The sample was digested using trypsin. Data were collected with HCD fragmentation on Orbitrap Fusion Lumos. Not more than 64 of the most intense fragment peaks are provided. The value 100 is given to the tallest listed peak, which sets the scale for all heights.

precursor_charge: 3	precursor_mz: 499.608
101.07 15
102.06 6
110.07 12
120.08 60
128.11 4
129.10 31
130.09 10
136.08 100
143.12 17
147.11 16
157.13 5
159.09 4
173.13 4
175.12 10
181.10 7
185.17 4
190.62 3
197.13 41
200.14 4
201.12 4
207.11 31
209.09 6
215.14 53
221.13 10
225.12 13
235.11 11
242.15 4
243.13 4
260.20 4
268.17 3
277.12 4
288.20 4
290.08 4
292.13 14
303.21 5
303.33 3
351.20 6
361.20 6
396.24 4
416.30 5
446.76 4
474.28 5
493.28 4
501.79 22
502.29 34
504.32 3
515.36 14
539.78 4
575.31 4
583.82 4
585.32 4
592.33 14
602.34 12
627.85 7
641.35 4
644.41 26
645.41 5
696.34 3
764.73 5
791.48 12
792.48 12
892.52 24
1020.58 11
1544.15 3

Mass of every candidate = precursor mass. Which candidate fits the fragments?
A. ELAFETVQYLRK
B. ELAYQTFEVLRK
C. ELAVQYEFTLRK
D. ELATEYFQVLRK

B, peptide ELAYQTFEVLRK.

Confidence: confident, 99%
Peaks accounted for:
* 101.07 = Imm-Q
* 102.06 = a1+
* 120.08 = Imm-F
* 129.10 = y1-H2O+
* 130.09 = y1-NH3+
* 136.08 = Imm-Y
* 147.11 = y1+
* 200.14 = y3-NH3++
* 207.11 = internal AY-CO
* 215.14 = a2+
* 225.12 = b2-H2O+
* 235.11 = internal AY
* 243.13 = b2+
* 277.12 = internal FE
* 292.13 = internal YQ
* 303.21 = y2+
* 396.24 = y6++
* 416.30 = y3+
* 446.76 = y7++
* 501.79 = y8-H2O++
* 502.29 = y8-NH3++
* 515.36 = y4+
* 583.82 = y9-NH3++
* 592.33 = y9++
* 627.85 = y10++
* 644.41 = y5+
* 791.48 = y6+
* 792.48 = y6+ M+1
* 892.52 = y7+
* 1020.58 = y8+